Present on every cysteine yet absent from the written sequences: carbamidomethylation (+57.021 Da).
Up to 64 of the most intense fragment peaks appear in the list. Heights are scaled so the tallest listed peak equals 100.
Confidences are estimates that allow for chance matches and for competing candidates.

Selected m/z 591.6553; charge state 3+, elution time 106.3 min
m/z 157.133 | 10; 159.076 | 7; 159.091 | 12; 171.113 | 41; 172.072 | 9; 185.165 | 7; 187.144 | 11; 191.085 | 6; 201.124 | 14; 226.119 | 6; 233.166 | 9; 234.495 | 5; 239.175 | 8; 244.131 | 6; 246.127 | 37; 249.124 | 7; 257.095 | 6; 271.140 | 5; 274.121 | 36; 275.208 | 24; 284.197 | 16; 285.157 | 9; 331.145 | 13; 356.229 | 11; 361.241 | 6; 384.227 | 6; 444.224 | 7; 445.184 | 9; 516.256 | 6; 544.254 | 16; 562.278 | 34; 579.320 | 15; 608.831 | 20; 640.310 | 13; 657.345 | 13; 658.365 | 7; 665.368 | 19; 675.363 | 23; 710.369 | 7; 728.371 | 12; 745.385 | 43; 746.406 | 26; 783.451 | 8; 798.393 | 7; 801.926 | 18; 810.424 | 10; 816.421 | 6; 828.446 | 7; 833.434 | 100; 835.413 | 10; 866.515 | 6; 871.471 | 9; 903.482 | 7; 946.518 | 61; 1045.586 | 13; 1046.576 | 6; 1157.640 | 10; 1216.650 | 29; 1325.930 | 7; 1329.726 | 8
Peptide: GLLCLGNVISALGDDKK
Chance of being right: 99%
Other candidates: none found
Modifications: only the fixed ones; Calculated mass: 1771.9502 Da; Explained intensity: 72%; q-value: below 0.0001; Observed mass: 1771.944 Da; Order not shown by the fragments: G1-L2, G6-N7, G13-D15
Fragment ions:
275.208: y2
562.278: y5
675.363: y6
746.406: y7
833.434: y8
946.518: y9
1045.586: y10
1216.650: y12
608.831: y12^2+
1329.726: y13
665.368: y13^2+
745.385: y14^2+
801.926: y15^2+
171.113: b2
284.197: b3
444.224: b4
728.371: b7
244.131: y4-H2O^2+
657.345: y6-H2O
816.421: y8-NH3
710.369: b7-H2O
810.424: b8-NH3
159.076: int(SA)
172.072: int(GN)
201.124: int(IS)
246.127: int(LC-CO)
271.140: int(GNV)
274.121: int(LC)
285.157: int(LGN)
445.184: int(CLGN)

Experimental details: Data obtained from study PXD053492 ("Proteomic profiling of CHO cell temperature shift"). The sample derives from Cricetulus griseus. The digesting enzyme was trypsin. The instrument was Orbitrap Eclipse, and the fragmentation method was HCD.